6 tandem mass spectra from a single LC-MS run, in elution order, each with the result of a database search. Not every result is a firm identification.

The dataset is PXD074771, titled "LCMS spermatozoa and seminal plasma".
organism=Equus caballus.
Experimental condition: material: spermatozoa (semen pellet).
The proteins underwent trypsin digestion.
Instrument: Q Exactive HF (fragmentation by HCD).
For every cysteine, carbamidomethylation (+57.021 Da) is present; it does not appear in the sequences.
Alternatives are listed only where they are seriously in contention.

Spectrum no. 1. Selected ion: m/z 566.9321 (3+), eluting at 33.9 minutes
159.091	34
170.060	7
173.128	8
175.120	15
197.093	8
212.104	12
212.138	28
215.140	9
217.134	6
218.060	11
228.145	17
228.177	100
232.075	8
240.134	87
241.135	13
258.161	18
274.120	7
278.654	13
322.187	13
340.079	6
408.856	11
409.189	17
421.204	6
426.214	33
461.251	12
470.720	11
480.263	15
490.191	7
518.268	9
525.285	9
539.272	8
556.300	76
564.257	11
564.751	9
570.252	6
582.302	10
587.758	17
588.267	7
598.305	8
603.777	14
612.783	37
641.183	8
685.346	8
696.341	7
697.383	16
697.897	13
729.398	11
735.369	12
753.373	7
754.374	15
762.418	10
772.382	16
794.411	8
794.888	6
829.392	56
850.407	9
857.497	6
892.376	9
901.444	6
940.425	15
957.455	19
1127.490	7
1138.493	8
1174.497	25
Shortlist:
1. [+26.0157]-VNWVGCQGSEPHFR [85%]
Calculated monoisotopic mass: 1697.7733 Da
Share of listed intensity explained: 51%
Protein's organism: Equus caballus
Residues the ladder does not order: V1-N2, P11-H12
Fragment matches:
175.120 y1
322.187 y2
556.300 y4
278.654 y4(2+)
685.346 y5
772.382 y6
829.392 y7
957.455 y8
1174.497 y10
587.758 y10(2+)
240.134 b2
426.214 b3
525.285 b4
582.302 b5
539.272 y4-NH3
754.374 y6-H2O
940.425 y8-NH3
470.720 y8-NH3(2+)
409.189 b3-NH3
212.138 a2
218.060 int GC
159.091 imm. W

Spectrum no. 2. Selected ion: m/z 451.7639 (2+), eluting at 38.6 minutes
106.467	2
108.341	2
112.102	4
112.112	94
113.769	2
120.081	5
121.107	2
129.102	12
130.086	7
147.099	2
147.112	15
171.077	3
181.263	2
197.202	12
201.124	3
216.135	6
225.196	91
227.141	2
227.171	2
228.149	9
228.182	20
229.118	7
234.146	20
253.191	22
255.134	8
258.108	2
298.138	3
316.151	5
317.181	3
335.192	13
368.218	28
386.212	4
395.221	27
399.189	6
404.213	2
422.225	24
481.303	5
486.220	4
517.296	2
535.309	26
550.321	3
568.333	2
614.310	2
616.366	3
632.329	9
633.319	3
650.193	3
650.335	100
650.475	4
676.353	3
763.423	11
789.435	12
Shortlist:
1. [+26.0157]-ILDLSTSK [80%]
Fragment matches:
147.112 y1
234.146 y2
335.192 y3
422.225 y4
535.309 y5
650.335 y6
763.423 y7
253.191 b2
368.218 b3
481.303 b4
568.333 b5
129.102 y1-H2O
130.086 y1-NH3
216.135 y2-H2O
317.181 y3-H2O
404.213 y4-H2O
517.296 y5-H2O
632.329 y6-H2O
550.321 b5-H2O
112.112 a1
225.196 a2
201.124 int LS
229.118 int LD
298.138 int DLS-H2O
316.151 int DLS

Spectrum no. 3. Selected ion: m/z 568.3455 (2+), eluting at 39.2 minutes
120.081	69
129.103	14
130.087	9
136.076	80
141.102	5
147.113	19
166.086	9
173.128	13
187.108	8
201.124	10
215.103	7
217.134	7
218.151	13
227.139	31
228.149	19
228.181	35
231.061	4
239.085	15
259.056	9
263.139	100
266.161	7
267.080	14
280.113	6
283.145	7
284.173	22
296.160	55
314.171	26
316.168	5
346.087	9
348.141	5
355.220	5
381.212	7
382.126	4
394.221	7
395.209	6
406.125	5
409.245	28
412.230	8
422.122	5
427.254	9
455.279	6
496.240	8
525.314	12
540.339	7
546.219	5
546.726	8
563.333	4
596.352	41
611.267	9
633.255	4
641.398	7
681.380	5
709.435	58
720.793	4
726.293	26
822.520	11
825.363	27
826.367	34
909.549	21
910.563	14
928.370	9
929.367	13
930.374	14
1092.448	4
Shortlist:
1. [+27.9949]-VVSILAIQHK [85%]
Formula: C52H90N14O14
Calculated monoisotopic mass: 1134.6761 Da
Share of listed intensity explained: 37%
Residues the ladder does not order: V1-V2
Fragment matches:
147.113 y1
284.173 y2
412.230 y3
525.314 y4
596.352 y5
709.435 y6
355.220 y6(2+)
822.520 y7
909.549 y8
455.279 y8(2+)
227.139 b2
314.171 b3
427.254 b4
540.339 b5
129.103 y1-H2O
130.087 y1-NH3
266.161 y2-H2O
394.221 y3-H2O
296.160 b3-H2O
409.245 b4-H2O

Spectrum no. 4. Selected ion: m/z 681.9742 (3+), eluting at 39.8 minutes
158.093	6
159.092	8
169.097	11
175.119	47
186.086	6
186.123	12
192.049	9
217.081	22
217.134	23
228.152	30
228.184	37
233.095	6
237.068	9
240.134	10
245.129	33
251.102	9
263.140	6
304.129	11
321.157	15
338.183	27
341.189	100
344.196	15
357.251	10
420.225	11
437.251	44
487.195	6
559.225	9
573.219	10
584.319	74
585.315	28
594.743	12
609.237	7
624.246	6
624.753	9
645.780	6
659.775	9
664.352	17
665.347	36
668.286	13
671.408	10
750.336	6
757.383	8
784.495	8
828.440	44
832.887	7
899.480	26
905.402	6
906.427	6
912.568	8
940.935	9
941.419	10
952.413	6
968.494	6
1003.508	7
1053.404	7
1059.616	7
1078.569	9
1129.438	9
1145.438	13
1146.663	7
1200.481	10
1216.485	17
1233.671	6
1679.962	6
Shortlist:
1. CAAEDYAKCFFPFVYR [90%]
Formula: C95H130N22O25S2
Calculated monoisotopic mass: 2042.9019 Da
Share of listed intensity explained: 41%
Protein's organism: Equus caballus
Residues the ladder does not order: C1-F10
Fragment matches:
175.119 y1
338.183 y2
437.251 y3
584.319 y4
341.189 y5(2+)
828.440 y6
1216.485 b10
158.093 y1-NH3
321.157 y2-NH3
420.225 y3-NH3
664.352 y5-NH3
344.196 int PFV

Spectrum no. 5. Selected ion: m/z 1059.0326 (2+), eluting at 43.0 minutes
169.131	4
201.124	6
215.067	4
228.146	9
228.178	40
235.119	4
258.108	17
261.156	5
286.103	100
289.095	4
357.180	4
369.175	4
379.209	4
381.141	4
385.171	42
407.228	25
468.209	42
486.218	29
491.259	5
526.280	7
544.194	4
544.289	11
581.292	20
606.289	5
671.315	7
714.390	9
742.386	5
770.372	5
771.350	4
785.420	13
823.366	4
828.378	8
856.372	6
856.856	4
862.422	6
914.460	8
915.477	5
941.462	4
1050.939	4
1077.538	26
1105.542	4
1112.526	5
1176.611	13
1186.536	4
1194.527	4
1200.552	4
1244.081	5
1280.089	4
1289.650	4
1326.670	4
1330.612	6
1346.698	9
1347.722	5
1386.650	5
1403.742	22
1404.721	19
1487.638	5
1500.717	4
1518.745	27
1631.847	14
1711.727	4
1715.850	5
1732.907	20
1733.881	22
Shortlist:
1. [+27.9949]-ADAVTLDGGLVYEAGLHPYK [90%]
Formula: C96H145N23O31
Calculated monoisotopic mass: 2116.0477 Da
Share of listed intensity explained: 68%
Protein's organism: Equus caballus
Residues the ladder does not order: A1-D2, G15-L16, P18-K20
Fragment matches:
407.228 y3
544.289 y4
714.390 y6
785.420 y7
914.460 y8
1077.538 y9
1176.611 y10
1346.698 y12
1403.742 y13
1518.745 y14
1631.847 y15
1732.907 y16
215.067 b2
286.103 b3
385.171 b4
486.218 b5
771.350 b8
828.378 b9
941.462 b10
526.280 y4-H2O
1715.850 y16-NH3
468.209 b5-H2O
581.292 b6-H2O
258.108 a3
357.180 a4
201.124 int VT
235.119 int HP
379.209 int AGLH

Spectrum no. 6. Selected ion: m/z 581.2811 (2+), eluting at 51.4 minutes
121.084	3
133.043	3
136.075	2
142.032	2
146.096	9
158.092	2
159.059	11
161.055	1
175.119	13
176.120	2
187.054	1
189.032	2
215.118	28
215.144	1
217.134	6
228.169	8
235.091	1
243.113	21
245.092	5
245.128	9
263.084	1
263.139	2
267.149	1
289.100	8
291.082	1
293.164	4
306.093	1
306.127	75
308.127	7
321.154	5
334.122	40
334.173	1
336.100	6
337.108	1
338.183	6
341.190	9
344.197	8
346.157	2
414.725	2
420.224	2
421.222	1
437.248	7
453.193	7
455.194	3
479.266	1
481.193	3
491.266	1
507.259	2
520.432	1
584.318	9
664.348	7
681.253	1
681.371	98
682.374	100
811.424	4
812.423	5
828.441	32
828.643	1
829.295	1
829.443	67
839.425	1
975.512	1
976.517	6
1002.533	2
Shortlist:
1. [+26.0157]-CFFPFVYR [90%]
Calculated monoisotopic mass: 1160.5477 Da
Share of listed intensity explained: 54%
Residues the ladder does not order: none
Fragment matches:
175.119 y1
338.183 y2
437.248 y3
584.318 y4
681.371 y5
341.190 y5(2+)
828.441 y6
414.725 y6(2+)
975.512 y7
187.054 b1
334.122 b2
481.193 b3
158.092 y1-NH3
321.154 y2-NH3
420.224 y3-NH3
664.348 y5-NH3
159.059 a1
306.127 a2
453.193 a3
217.134 int FP-CO
245.128 int FP
263.139 int VY
344.197 int PFV
491.266 int FPFV
507.259 int PFVY
133.043 imm. C(cam)
136.075 imm. Y